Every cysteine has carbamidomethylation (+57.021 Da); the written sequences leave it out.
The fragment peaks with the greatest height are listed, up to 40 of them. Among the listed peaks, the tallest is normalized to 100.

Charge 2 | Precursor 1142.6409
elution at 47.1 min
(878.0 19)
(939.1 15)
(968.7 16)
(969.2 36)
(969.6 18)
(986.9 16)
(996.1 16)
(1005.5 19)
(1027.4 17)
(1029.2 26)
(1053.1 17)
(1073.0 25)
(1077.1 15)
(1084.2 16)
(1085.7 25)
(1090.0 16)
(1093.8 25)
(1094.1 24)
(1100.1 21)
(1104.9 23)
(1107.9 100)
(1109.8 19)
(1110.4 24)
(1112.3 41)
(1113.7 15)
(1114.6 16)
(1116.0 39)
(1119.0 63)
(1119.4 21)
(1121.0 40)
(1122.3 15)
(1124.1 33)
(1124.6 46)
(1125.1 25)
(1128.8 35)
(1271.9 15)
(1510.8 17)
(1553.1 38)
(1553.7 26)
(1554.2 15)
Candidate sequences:
  LYAPESAPALALNAQIEKTKR (0.90)
Mods: none
Chemical formula: C102H170N28O31
Monoisotopic mass: 2283.2587 Da
Matched intensity: 10%
Cleavages seen: 4 of 20
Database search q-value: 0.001
Neutral mass: 2283.267 Da
Order not fixed by the main ion series: L1-A3, P4-A7, P8-L10, A11-Q15, I16-R21
Labelled peaks:
(878.0 19) ?
(939.1 15) ?
(968.7 16) ?
(969.2 36) y18²⁺
(969.6 18) ?
(986.9 16) ?
(996.1 16) ?
(1005.5 19) ?
(1027.4 17) ?
(1029.2 26) ?
(1053.1 17) ?
(1073.0 25) ?
(1077.1 15) ?
(1084.2 16) ?
(1085.7 25) ?
(1090.0 16) ?
(1093.8 25) ?
(1094.1 24) ?
(1100.1 21) ?
(1104.9 23) ?
(1107.9 100) ?
(1109.8 19) ?
(1110.4 24) ?
(1112.3 41) ?
(1113.7 15) ?
(1114.6 16) ?
(1116.0 39) ?
(1119.0 63) ?
(1119.4 21) ?
(1121.0 40) ?
(1122.3 15) ?
(1124.1 33) ?
(1124.6 46) ?
(1125.1 25) ?
(1128.8 35) ?
(1271.9 15) y11
(1510.8 17) b15
(1553.1 38) y14
(1553.7 26) ?
(1554.2 15) ?

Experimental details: Organism of origin: Arabidopsis thaliana. Recorded for this sample: strain: Col-0; material: seedlings; time: 12 days growth; extract: Strep-Tactin affinity purification of TST-AGO1 complexes. The protease used was trypsin. Mass spectrometer Orbitrap Fusion, fragmentation CID. The fragment scans are low resolution (about ±0.5 m/z).